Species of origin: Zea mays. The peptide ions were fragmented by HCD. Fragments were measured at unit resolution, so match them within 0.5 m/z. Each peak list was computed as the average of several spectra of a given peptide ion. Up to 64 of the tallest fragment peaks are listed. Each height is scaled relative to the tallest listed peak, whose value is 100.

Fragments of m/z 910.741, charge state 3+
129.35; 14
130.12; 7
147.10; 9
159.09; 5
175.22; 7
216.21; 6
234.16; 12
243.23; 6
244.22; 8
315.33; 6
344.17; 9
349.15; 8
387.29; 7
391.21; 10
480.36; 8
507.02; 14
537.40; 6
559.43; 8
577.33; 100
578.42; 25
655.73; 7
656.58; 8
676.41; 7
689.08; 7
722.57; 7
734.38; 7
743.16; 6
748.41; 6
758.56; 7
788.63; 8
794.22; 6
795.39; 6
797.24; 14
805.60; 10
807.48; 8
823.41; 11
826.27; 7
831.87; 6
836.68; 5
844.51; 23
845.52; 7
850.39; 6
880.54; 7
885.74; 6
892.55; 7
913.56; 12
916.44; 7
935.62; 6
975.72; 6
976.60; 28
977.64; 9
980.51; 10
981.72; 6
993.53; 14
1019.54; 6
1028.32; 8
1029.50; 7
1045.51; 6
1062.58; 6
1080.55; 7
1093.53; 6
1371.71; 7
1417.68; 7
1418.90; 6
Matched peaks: y1 +K = 147.10; y2 +S = 234.16; y3 +D = 349.15; y3(2+) = 175.22; y4 +M = 480.36; y5 +P = 577.33; y6 +V = 676.41; y8 +PA = 844.51; b2 +SA = 159.09; b8 = 823.41; b9 +G = 880.54; b10 +I = 993.53; b11 +S = 1080.55; b14(2+) +SGS = 656.58; b22(2+) = 1028.32; y2-18 = 216.21; b11-18 = 1062.58; a3 = 244.22; b18-18(2+) or b18-17(2+) = 797.24; y5 13C = 578.42; y8 13C = 845.52
Best match: SALGDQHNGISSGSGQGGEM(+15.99)PAVPMDSK
Posterior probability: 99%
PTMs: oxidation on M20 | Chemical formula: C109H176N34O44S2 | Matched intensity: 47% | Cleavages seen: 13 of 27